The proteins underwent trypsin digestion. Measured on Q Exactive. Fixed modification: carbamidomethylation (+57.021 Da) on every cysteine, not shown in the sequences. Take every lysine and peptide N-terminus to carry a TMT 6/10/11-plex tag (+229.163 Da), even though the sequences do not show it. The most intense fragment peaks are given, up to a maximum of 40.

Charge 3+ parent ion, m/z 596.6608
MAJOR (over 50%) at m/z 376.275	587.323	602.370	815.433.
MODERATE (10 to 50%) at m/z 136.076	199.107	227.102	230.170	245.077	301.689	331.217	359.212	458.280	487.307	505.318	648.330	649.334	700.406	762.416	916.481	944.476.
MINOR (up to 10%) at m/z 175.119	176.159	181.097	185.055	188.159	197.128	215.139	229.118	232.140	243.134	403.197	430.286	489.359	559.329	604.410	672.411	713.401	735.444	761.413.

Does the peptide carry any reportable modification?
Yes, report deamidation on N5.

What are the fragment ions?
199.107 internal-EP-CO, 215.139 internal-EL-CO, 227.102 internal-EP, 229.118 internal-VE, 230.170 intact tag, 243.134 internal-EL, 245.077 internal-N(+0.98)E, 301.689 y3^2, 331.217 a1, 359.212 b1, 376.275 y1, 430.286 a2, 458.280 b2, 487.307 y2-H2O, 505.318 y2, 559.329 a3, 587.323 b3, 602.370 y3, 672.411 a4, 700.406 b4, 713.401 y4-H2O, 815.433 b5, 916.481 a6, 944.476 b6

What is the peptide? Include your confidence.
EVELN(+0.98)ELEPEK
Confidence: very high, 99%
Alternative assignments: nothing close

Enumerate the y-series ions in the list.
y1, y2 and y3.